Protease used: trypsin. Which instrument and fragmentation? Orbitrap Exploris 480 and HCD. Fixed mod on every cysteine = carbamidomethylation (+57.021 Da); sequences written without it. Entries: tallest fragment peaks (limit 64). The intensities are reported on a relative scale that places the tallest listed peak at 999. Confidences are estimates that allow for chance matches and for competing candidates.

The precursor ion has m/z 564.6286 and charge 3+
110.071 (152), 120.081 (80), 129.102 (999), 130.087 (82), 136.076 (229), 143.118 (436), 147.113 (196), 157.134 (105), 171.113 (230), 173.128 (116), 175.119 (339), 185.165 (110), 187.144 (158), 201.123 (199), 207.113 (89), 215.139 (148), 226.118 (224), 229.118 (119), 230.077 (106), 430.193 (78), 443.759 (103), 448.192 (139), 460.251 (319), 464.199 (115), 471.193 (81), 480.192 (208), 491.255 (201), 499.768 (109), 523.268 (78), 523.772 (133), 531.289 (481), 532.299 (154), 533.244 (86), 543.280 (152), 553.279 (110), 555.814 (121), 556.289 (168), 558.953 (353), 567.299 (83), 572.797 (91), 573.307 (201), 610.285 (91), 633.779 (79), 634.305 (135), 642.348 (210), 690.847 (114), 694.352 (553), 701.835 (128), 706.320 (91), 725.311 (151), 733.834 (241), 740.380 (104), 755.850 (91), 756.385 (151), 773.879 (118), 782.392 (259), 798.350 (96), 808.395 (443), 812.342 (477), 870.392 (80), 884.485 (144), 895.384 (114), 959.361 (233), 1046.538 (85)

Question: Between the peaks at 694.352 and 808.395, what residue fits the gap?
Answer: The gap equals 114.043 and corresponds to asparagine (N), which has a residue mass of 114.043.

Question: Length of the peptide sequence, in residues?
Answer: Peptide length = 15 residues.

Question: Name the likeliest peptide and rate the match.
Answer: KGEDIVNKNYAAVDR
Match probability: 0.99

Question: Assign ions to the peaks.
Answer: immonium Y at 136.076; y1 at 175.119; b4 at 430.193; y4 at 460.251; b9-17^2 at 491.255; b9^2 at 499.768; y5 at 531.289; b5 at 543.280; parent-17^3 at 558.953; b6 at 642.348; y6 at 694.352; b7 at 756.385; y14-17^2 at 773.879; y14^2 at 782.392; y7 at 808.395; b8 at 884.485